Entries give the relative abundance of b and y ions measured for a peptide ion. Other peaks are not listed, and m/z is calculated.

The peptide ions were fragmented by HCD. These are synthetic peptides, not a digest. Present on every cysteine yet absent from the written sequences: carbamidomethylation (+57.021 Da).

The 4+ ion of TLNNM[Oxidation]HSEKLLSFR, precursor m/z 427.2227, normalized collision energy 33
(175.119, 21) (y1)
(205.113, 1) (y3++)
(215.139, 15) (b2)
(261.655, 3) (y4++)
(318.197, 2) (y5++)
(322.187, 11) (y2)
(372.877, 2) (y9+++)
(382.245, 6) (y6++)
(407.679, 1) (b7++)
(409.219, 89) (y3)
(421.889, 1) (y10+++)
(433.224, 1) (b11+++)
(443.225, 1) (b4)
(446.766, 1) (y7++)
(459.903, 6) (y11+++)
(490.282, 10) (y8++)
(497.917, 10) (y12+++)
(522.303, 100) (y4)
(535.612, 3) (y13+++)
(558.812, 22) (y9++)
(632.329, 7) (y10++)
(635.388, 43) (y5)
(649.332, 3) (b11++)
(689.351, 9) (y11++)
(746.372, 6) (y12++)
(763.482, 9) (y6)
(892.525, 5) (y7)
(979.557, 11) (y8)
(1116.616, 3) (y9)

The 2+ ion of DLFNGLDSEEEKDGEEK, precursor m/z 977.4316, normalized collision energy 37
(147.113, 26) (y1)
(229.118, 100) (b2)
(276.155, 29) (y2)
(462.219, 49) (y4)
(547.251, 18) (b5)
(577.246, 55) (y5)
(705.341, 46) (y6)
(834.384, 41) (y7)
(963.427, 37) (y8)
(1179.501, 36) (y10)
(1294.528, 39) (y11)
(1464.634, 25) (y13)

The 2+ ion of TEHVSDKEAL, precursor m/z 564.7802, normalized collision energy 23
(132.102, 5) (y1)
(203.139, 9) (y2)
(231.098, 5) (b2)
(332.182, 2) (y3)
(368.156, 24) (b3)
(399.193, 1) (b7++)
(449.735, 100) (y8++)
(460.277, 3) (y4)
(463.714, 12) (b8++)
(467.225, 18) (b4)
(499.233, 71) (b9++)
(514.256, 5) (y9++)
(554.257, 4) (b5)
(575.304, 4) (y5)
(662.336, 28) (y6)
(669.284, 4) (b6)
(761.404, 19) (y7)
(797.379, 5) (b7)
(898.463, 9) (y8)
(926.421, 9) (b8)
(997.458, 5) (b9)